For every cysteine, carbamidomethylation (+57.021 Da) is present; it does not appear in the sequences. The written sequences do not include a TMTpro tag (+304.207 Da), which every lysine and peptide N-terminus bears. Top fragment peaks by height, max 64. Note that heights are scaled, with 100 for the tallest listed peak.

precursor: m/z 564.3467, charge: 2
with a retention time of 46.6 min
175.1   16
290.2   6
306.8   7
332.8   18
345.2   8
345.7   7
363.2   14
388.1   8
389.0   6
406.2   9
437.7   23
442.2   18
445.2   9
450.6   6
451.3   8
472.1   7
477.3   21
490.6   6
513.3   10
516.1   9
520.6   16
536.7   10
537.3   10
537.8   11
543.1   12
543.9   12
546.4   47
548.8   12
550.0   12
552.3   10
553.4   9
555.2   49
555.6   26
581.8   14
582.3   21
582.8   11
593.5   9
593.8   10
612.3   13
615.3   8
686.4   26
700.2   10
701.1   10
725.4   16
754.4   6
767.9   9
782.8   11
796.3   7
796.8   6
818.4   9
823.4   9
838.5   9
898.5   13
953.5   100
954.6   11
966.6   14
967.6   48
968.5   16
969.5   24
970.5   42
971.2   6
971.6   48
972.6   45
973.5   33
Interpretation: HAVLIDR
ID confidence: confident
Other contenders: -
Theoretical neutral mass: 1126.6783 Da; Cleavages seen: 6 of 6; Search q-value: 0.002; Species: Streptomyces formicae; Neutral mass: 1126.679 Da; Residues the ladder does not order: none
Fragment ions:
ion	m/z
y1	175.1
y2	290.2
y5	615.3
y6	686.4
b1	442.2
b2	513.3
b3	612.3
b4	725.4
b5	838.5
b6	953.5
parent-H2O^2	555.2
b6 13C	954.6

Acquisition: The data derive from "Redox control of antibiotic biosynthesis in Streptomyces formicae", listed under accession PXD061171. Sampled organism(s): Streptomyces formicae. Experimental condition: material: whole-cell biomass; medium: SFM agar; time: 5 days growth. The digest was prepared with trypsin. Recorded with CID fragmentation (instrument: Orbitrap Eclipse). Fragment masses are of low resolution, good to about 0.5 m/z.